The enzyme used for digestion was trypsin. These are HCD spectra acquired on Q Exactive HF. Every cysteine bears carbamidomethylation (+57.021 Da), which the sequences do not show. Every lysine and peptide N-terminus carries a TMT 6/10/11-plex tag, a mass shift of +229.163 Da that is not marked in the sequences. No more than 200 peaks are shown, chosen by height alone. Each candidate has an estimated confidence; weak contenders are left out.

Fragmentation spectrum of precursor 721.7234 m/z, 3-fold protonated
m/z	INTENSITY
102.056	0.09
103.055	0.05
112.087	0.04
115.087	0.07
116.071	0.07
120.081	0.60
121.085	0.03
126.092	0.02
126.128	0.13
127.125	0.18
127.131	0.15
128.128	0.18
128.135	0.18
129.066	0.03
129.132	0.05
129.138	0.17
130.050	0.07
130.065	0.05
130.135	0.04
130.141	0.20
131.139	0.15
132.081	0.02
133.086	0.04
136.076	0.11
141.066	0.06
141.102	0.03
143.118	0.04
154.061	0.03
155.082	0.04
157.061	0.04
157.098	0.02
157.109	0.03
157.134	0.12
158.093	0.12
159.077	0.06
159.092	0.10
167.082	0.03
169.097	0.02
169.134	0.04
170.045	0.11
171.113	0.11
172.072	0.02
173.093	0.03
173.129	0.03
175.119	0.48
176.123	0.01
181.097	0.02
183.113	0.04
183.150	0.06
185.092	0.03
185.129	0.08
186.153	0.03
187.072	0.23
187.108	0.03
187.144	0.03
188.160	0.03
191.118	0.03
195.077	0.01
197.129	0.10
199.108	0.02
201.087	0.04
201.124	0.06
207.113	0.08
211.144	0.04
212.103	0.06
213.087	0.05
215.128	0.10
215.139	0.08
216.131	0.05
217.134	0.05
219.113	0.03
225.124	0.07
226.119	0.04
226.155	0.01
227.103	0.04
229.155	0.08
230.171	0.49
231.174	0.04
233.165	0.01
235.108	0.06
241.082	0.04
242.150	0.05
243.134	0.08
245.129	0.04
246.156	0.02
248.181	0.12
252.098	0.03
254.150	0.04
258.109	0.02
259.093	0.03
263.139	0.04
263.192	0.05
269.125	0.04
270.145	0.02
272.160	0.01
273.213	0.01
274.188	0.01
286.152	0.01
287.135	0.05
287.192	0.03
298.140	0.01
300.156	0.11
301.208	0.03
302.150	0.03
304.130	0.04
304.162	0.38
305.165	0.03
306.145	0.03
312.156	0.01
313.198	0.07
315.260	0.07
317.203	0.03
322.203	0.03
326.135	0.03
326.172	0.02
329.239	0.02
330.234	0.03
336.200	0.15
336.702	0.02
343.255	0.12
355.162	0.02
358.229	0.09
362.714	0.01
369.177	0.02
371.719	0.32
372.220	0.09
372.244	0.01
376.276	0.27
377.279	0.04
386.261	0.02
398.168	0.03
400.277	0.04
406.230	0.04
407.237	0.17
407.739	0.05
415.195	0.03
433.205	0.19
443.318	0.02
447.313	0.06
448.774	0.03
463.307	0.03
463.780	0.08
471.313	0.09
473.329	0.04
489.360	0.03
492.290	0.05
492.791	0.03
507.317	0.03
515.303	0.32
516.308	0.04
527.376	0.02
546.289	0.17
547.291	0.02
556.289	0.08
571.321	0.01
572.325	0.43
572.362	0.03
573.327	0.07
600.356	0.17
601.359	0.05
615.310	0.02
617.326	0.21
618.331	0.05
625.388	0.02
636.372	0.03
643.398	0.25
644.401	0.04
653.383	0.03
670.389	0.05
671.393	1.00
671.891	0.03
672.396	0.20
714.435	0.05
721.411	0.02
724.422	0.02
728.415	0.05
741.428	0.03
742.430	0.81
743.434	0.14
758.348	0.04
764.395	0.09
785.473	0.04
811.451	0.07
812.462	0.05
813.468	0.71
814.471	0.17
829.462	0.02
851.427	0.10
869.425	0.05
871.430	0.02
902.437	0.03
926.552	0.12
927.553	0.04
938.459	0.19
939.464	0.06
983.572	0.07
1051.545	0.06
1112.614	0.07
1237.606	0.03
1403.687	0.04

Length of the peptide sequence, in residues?
It contains 19 residues.

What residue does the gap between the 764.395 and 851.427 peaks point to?
Observed 87.032, residue mass 87.032, matched to serine (S).

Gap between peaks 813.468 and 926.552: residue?
A difference of 113.084 is observed; it matches leucine or isoleucine (L/I), residue mass 113.084.

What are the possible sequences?
LGDGVAALGELSSFALEER (confidence 99%)

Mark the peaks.
102.056: E immonium; 112.087: R-NH3 immonium; 120.081: F immonium; 121.085: F immonium+i; 126.128: reporter; 127.125: reporter; 127.131: reporter; 128.128: reporter; 128.135: reporter; 129.132: reporter; 129.138: reporter; 130.135: reporter; 130.141: reporter; 131.139: reporter; 143.118: internal-VA-CO; 157.098: internal-GV; 157.109: y1-H2O; 157.134: internal-AL-CO; 158.093: y1-NH3; 159.077: internal-GE-CO; 171.113: internal-VA; 173.129: internal-LS-CO; 175.119: y1; 176.123: y1+i; 183.113: internal-LS-H2O; 185.129: internal-AL; 187.072: internal-GE; 191.118: internal-FA-CO; 201.124: internal-LS; 207.113: internal-SF-CO; 215.139: internal-EL-CO; 219.113: internal-FA; 225.124: internal-EL-H2O; 230.171: intact tag; 231.174: intact tag+i; 235.108: internal-SF; 241.082: internal-EE-H2O; 242.150: internal-VAA; 243.134: internal-EL; 259.093: internal-EE; 286.152: y2-H2O; 287.135: y2-NH3; 300.156: internal-LGE; 304.162: y2; 305.165: y2+i; 306.145: internal-SFA; 315.260: a1; 343.255: b1; 400.277: b2; 415.195: y3-H2O; 433.205: y3; 515.303: b3; 516.308: b3+i; 546.289: y4; 547.291: y4+i; 572.325: b4; 573.327: b4+i; 617.326: y5; 618.331: y5+i; 643.398: a5; 644.401: a5+i; 653.383: b5-H2O; 671.393: b5; 672.396: b5+i; 714.435: a6; 724.422: b6-H2O; 742.430: b6; 743.434: b6+i; 764.395: y6; 785.473: a7; 813.468: b7; 814.471: b7+i; 851.427: y7; 902.437: y18-NH3²⁺; 926.552: b8; 927.553: b8+i; 938.459: y8; 939.464: y8+i; 983.572: b9; 1051.545: y9; 1112.614: b10; 1237.606: y11